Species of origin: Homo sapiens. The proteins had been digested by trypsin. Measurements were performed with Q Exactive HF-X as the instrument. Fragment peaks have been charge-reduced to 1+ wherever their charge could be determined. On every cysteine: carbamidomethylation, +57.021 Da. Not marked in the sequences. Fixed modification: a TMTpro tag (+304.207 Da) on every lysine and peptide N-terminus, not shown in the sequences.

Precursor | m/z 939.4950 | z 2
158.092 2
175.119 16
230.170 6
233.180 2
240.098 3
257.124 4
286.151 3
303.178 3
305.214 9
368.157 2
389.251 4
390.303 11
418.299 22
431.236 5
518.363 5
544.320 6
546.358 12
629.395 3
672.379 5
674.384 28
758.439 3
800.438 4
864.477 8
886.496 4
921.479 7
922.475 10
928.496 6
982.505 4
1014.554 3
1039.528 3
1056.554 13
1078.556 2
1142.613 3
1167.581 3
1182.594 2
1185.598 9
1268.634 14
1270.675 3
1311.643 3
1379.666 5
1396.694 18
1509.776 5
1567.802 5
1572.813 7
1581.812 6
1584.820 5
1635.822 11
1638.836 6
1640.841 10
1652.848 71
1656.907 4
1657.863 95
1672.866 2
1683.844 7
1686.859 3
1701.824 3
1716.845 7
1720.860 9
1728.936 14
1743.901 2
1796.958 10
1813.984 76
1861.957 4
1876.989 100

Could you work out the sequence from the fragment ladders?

The 2+ precursor ion, m/z 939.4950, has neutral mass 1876.975 Da.

In the y series, reading runs from the C-terminus and begins at water plus a proton (19.018):
y1 175.119: +156.101 = R
y2 303.178: +128.059 = Q
y3 431.236: +128.058 = Q
y4 544.320: +113.084 = L/I
y5 672.379: +128.059 = Q
y6 800.438: +128.059 = Q
y7 928.496: +128.058 = Q
y8 1056.554: +128.058 = Q
y9 1185.598: +129.044 = E
Final y -> MH+: 692.38 = an unassigned stretch

The b series goes from the N-terminus, and its starting value is a proton (1.007):
b1 418.299: +417.292 = L/I with the terminal +304.21
b2 546.358: +128.059 = Q
b ion 1078.556: +532.198 = an unassigned stretch

Joining the ladders at b 546.358 and y 1185.598: 147.03 = M(+15.99)

The peptide matched here is LQM(+15.99)EQQQQLQQR; its mass is calculated as 1876.975 Da. Telling L from I takes more than these masses.

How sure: near certain
Fragment ions: 175.119 = y(1); 303.178 = y(2); 431.236 = y(3); 544.320 = y(4); 672.379 = y(5); 800.438 = y(6); 928.496 = y(7); 1056.554 = y(8); 1185.598 = y(9); 418.299 = b(1); 546.358 = b(2); 1078.556 = b(6); 158.092 = y(1)-17; 286.151 = y(2)-17; 1039.528 = y(8)-17; 1167.581 = y(9)-18; 1268.634 = y(10)-64; 1396.694 = y(11)-64; 629.395 = b(3)-64; 758.439 = b(4)-64; 886.496 = b(5)-64; 1014.554 = b(6)-64; 1142.613 = b(7)-64; 1270.675 = b(8)-64; 1686.859 = b(11)-17; 390.303 = a(1); 518.363 = a(2); 305.214 = tag ion